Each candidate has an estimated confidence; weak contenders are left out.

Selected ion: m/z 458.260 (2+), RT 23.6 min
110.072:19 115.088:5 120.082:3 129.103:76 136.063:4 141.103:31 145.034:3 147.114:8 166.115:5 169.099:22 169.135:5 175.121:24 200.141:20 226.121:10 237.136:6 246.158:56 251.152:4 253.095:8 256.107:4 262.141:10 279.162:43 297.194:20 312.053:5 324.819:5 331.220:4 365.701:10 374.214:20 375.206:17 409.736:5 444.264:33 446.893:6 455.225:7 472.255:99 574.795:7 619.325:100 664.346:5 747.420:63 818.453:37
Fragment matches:
mz,ion
175.12,y1 +R
246.16,y2 +A
375.21,y3 +E
472.26,y4 +P
619.33,y5 +F
747.42,y6 +K
374.21,y6 2+
818.45,y7 +A
409.74,y7 2+
169.10,b2 +PA
297.19,b3 +K
444.26,b4 +F
455.23,y4-NH3
365.70,y6-NH3 2+
141.10,a2
200.14,int AK
120.08,immonium F
Proposed sequence: PAKFPEAR - almost certain, 99%
Explained intensity: 70%
Bond coverage: 7 of 7
Protein match: Large ribosomal subunit protein uL15m (MRPL15, Q9P015)
Residues: 226-233
Order taken from the database: none

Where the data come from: Sample: Homo sapiens. Fragmentation method: HCD.